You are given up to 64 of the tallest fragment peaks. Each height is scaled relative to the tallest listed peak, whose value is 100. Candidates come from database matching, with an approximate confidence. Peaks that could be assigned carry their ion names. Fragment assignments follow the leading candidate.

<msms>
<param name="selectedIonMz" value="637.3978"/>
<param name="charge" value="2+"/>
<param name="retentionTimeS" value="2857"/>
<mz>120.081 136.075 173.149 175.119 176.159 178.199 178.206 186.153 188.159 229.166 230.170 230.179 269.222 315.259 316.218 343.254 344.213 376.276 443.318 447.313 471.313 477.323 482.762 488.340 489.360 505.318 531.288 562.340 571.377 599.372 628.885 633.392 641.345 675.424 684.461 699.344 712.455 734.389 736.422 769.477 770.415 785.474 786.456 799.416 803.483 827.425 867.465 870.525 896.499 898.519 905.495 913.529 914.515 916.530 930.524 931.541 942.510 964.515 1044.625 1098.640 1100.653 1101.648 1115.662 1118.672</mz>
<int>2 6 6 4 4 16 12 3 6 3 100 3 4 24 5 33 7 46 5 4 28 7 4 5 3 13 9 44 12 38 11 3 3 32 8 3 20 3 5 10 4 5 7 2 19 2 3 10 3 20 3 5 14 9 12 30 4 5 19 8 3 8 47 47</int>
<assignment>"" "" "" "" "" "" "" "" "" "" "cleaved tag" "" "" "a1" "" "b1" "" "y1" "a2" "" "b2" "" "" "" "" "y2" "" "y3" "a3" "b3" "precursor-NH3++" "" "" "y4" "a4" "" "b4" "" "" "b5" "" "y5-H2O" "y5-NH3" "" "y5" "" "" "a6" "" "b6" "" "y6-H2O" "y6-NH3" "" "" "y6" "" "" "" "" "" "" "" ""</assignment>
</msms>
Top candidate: [+229.1629]-LQQLGEK[+229.1629] 99%
PTMs: a TMT 6/10/11-plex tag on the N-terminus and a TMT 6/10/11-plex tag on K7
Chemical formula: C51[13C]8H102N12[15N]2O16
Precursor error: +0.2 ppm
Share of listed intensity explained: 63%
Backbone bonds with an ion: 6 of 6
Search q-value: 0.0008
Source protein: Tether containing UBX domain for GLUT4 (Aspscr1, Q8VBT9)
Measured neutral mass: 1272.781 Da
Residues whose order the peaks leave open: none

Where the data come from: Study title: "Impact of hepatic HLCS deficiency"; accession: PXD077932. The sample is from Mus musculus. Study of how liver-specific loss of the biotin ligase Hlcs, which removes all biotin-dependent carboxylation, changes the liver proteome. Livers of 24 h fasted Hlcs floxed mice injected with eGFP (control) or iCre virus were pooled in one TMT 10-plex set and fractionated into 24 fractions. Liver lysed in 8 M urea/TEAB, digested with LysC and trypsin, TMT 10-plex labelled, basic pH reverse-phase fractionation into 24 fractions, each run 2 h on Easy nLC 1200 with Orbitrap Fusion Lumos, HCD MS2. The peptides result from digestion with trypsin. Acquisition: HCD on Orbitrap Fusion Lumos.